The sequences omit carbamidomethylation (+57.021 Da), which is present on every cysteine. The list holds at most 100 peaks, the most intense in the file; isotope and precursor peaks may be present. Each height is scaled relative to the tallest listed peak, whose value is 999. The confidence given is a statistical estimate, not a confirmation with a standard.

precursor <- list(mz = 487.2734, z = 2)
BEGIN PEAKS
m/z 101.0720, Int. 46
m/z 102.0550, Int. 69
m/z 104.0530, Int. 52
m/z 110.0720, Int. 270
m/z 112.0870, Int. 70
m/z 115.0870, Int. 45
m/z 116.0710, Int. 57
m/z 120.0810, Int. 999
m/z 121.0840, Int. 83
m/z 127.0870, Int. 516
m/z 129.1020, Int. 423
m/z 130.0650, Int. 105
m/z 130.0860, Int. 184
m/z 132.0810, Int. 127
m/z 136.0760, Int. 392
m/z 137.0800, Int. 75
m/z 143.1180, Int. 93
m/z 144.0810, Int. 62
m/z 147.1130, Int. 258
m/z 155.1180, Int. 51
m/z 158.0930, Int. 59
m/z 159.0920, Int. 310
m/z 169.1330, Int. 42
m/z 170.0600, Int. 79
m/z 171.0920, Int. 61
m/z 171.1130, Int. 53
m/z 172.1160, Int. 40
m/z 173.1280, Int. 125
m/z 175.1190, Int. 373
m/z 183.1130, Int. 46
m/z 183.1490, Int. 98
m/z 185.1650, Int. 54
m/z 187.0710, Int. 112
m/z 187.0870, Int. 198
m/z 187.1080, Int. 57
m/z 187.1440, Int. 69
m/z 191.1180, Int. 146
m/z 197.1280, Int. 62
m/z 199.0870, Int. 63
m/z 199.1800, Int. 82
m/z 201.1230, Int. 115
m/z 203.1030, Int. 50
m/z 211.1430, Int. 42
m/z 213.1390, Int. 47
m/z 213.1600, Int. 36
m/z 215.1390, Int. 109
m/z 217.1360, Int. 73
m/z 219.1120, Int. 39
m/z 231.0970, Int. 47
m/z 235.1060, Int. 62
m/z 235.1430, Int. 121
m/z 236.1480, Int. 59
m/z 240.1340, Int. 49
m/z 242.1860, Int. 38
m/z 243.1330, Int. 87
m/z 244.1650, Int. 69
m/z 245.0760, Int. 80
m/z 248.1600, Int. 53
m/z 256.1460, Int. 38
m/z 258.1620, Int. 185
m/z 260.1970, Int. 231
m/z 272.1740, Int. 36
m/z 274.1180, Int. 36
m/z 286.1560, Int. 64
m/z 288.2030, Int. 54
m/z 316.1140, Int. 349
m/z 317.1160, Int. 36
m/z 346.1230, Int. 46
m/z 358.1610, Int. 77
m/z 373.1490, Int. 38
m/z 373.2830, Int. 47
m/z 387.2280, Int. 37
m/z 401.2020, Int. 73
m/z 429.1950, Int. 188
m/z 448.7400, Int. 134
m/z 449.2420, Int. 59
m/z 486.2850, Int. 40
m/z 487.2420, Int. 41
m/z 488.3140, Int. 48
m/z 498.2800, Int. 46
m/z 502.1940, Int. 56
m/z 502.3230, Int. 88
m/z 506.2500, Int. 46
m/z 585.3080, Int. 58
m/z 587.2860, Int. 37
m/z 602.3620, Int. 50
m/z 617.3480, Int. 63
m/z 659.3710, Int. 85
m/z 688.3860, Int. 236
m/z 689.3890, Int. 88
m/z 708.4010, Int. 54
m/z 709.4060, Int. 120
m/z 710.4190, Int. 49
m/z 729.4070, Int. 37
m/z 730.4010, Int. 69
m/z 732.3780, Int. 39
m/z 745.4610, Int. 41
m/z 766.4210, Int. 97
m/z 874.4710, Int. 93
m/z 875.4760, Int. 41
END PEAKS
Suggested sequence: VWADEIIK - 99%
Calculated monoisotopic mass: 972.5280 Da; Explained intensity: 23%; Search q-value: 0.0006; Protein's organism: Neurospora crassa
Explained peaks: 129.1020 y1-H2O, 159.0920 Imm-W, 147.1130 y1, 688.3860 y6, 260.1970 y2, 258.1620 a2, 130.0860 y1-NH3, 874.4710 y7, 502.3230 y4, 689.3890 y6 13C, 102.0550 Imm-E, 286.1560 b2, 617.3480 y5, 373.2830 y3, 875.4760 y7 13C, 242.1860 y2-H2O

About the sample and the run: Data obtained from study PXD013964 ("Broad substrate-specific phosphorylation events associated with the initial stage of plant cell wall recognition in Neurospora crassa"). The sample was prepared from Neurospora crassa. The sample: strain: FGSC 2489; genotype: wild type; medium: Vogel's salts, pre-grown on 2% sucrose; treatment: glucomannodextrins; dose: 2 mM; time: 2 minute. Proteins were subjected to digestion with trypsin. Measured on Q Exactive.